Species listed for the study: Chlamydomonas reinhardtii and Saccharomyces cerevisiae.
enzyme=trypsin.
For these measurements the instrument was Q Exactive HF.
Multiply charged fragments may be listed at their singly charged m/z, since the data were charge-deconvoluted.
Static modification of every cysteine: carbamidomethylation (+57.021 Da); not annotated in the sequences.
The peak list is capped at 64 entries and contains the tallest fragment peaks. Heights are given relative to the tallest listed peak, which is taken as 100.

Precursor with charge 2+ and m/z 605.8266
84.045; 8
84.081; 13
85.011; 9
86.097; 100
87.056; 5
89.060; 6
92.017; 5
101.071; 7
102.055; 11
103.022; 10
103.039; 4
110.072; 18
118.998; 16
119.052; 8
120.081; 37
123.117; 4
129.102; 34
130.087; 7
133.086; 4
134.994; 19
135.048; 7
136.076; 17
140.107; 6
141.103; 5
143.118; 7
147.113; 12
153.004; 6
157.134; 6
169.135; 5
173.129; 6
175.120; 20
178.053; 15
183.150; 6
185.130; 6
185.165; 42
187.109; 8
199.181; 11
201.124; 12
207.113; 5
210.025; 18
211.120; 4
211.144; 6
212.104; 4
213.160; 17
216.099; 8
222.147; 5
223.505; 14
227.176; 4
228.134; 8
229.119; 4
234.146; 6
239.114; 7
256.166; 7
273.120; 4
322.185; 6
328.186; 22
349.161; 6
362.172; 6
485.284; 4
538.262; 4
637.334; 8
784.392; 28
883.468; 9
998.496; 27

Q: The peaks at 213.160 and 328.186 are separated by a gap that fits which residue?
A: The match is aspartate (D): gap 115.026, residue mass 115.027.

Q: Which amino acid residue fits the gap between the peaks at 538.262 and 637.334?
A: A gap of 99.072 fits valine (V), residue mass 99.068.

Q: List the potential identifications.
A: LVDVFVSEFR (confidence 0.99)

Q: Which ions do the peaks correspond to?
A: 84.045 imm(E-H2O) | 86.097 imm(L/I) | 102.055 imm(E) | 120.081 imm(F) | 175.120 y1 | 185.165 a2 | 187.109 internal VS | 213.160 b2 | 322.185 y2 | 328.186 b3 | 362.172 internal DVF | 538.262 y4 | 637.334 y5 | 784.392 y6 | 883.468 y7 | 998.496 y8

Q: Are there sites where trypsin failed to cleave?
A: Count: 0.